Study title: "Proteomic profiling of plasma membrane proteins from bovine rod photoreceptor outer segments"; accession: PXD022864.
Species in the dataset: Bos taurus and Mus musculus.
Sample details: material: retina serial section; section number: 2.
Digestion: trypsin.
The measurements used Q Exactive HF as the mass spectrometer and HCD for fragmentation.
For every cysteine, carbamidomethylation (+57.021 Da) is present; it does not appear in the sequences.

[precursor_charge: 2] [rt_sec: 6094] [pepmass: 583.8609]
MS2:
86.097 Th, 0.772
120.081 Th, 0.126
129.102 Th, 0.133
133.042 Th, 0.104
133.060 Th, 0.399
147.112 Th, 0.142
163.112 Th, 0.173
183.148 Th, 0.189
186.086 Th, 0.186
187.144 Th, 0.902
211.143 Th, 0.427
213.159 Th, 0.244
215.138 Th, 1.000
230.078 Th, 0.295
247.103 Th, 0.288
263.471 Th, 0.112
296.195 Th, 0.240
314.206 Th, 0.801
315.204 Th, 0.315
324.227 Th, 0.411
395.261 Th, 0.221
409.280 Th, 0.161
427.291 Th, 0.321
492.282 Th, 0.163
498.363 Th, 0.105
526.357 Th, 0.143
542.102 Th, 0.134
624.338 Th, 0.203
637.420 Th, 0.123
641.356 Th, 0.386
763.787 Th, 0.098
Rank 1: TLVLVPLLANN
Match confidence: very high
Also possible: none in contention
PTMs: none
Calculated mass: 1165.7071 Da
Precursor error: +0.2 ppm
Matched intensity: 83%
Species: Mus musculus
Observed mass: 1165.707 Da
Order not shown by the fragments: T1-L2, P6-A9
Labelled peaks:
215.138  b2
187.144  a2
314.206  b3
86.097  immonium L/I
211.143  PL internal
324.227  PLL internal
133.060  y1
641.356  y6
427.291  b4
230.078  y2-NH3
247.103  y2
213.159  LV internal
296.195  b3-H2O
395.261  PLLA internal
624.338  y6-NH3
183.148  PL-CO internal
186.086  AN internal
409.280  b4-H2O
526.357  b5
498.363  a5